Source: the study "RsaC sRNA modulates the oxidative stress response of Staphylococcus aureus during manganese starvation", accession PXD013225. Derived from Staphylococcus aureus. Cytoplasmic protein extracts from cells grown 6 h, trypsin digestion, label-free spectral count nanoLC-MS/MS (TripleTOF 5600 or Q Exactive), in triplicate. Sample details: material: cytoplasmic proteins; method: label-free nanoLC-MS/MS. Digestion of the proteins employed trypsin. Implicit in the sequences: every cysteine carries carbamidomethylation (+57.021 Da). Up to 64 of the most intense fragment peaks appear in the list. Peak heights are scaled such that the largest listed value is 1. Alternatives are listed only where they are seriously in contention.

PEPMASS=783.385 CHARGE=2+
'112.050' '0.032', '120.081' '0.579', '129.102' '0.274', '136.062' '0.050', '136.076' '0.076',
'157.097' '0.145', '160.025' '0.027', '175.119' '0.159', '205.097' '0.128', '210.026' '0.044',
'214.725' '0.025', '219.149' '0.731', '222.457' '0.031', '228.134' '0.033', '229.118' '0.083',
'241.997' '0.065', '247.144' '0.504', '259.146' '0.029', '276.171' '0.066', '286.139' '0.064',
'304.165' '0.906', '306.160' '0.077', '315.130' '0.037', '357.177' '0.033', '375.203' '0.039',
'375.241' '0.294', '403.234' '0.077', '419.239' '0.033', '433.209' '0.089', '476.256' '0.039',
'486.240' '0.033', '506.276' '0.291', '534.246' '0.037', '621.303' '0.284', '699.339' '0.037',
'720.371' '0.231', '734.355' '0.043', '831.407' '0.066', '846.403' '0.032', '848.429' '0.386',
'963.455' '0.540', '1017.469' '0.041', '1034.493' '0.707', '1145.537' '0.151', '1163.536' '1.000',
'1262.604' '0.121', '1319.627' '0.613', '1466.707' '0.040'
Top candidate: VFGVEADQVDSLMR - 99%
Formula: C67H108N18O23S
Theoretical neutral mass: 1564.7555 Da
Neutral mass: 1564.755 Da
Residues whose order the peaks leave open: none
Interpreted peaks:
* 120.08 = imm(F)
* 129.10 = int GV-CO
* 157.10 = int GV
* 175.12 = y1+
* 205.10 = int FG
* 219.15 = a2+
* 228.13 = int QV
* 229.12 = int VE
* 247.14 = b2+
* 276.17 = a3+
* 286.14 = int GVE
* 304.17 = b3+
* 306.16 = y2+
* 315.13 = int ADQ
* 357.18 = int GVEA
* 375.24 = a4+
* 403.23 = b4+
* 419.24 = y3+
* 433.21 = int FGVE
* 506.28 = y4+
* 621.30 = y5+
* 720.37 = y6+
* 831.41 = y7-NH3+
* 846.40 = b8+
* 848.43 = y7+
* 963.46 = y8+
* 1017.47 = y9-NH3+
* 1034.49 = y9+
* 1163.54 = y10+
* 1262.60 = y11+
* 1319.63 = y12+
* 1466.71 = y13+